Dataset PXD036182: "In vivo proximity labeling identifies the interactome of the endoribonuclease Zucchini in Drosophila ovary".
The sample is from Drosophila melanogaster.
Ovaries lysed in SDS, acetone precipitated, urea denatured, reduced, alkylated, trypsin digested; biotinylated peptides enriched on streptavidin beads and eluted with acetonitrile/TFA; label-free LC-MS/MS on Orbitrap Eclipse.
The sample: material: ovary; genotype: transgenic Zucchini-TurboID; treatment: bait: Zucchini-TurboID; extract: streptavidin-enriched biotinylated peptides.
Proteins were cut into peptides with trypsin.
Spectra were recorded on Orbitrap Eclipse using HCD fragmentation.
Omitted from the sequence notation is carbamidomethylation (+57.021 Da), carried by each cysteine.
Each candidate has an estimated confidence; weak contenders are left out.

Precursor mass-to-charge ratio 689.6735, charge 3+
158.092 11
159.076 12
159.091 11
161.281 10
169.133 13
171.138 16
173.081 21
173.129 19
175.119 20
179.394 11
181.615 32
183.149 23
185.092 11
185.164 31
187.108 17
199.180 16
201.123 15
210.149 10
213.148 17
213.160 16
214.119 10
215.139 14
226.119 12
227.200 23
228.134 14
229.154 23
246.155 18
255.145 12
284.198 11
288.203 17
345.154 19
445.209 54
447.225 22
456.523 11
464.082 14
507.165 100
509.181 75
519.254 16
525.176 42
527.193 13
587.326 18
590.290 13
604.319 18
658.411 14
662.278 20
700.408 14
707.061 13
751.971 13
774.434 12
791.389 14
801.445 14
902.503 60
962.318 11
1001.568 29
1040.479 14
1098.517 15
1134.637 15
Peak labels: 175.119 -> y1+ +R | 288.203 -> y2+ +L | 587.326 -> y5+ +NQG | 700.408 -> y6+ +L | 801.445 -> y7+ +T | 902.503 -> y8+ +T | 1001.568 -> y9+ +V | 662.278 -> b6+ | 158.092 -> y1-NH3+
Likeliest peptide: SCDSLVMCIVTTLNQGLR
Assignment confidence: strong, 90%
Could also be: none close
Modifications: only the fixed ones; Molecular formula: C84H147N25O29S3; Cleavages seen: 8 of 17; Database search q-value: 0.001; Protein match: Inositol 1,4,5-trisphosphate receptor (Itpr, P29993); Position in protein: 2618-2635; Taxon: Drosophila melanogaster; Precursor neutral mass: 2065.999 Da